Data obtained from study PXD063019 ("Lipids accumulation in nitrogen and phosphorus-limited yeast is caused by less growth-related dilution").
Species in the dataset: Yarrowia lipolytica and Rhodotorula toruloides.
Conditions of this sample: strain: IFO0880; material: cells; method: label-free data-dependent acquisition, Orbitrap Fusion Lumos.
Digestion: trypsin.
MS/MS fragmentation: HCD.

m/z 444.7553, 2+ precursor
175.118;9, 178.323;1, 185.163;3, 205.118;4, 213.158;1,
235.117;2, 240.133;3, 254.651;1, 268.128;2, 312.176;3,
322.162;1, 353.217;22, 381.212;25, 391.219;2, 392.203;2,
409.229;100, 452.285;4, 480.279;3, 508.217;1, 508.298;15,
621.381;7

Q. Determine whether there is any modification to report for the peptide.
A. Yes. To report: cyclisation to pyroglutamate on the N-terminus.

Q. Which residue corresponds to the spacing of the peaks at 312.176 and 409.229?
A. gap=97.053; residue=proline (P); residue mass=97.053

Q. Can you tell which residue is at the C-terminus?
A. Arginine (R).

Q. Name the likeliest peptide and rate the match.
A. [-17.0265]-QGVLVPHR
Chance of being right: 99%
Other possibilities: none

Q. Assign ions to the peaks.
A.
m/z 175.118: y1
m/z 185.163: internal VL-CO
m/z 213.158: internal VL
m/z 235.117: internal PH
m/z 240.133: a3
m/z 254.651: y4++
m/z 268.128: b3
m/z 312.176: y2
m/z 353.217: a4
m/z 381.212: b4
m/z 391.219: y3-H2O
m/z 392.203: y3-NH3
m/z 409.229: y3
m/z 452.285: a5
m/z 480.279: b5
m/z 508.298: y4
m/z 621.381: y5

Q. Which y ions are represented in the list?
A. y1, y2, y3, y4 and y5.

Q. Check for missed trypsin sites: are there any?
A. It has none.

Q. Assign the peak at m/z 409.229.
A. m/z 409.229 corresponds to y3, i.e. the last 3 residues (PHR), charge 1+.

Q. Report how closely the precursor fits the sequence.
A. The calculated m/z equals 444.7561; accordingly, the error equals -1.9 ppm.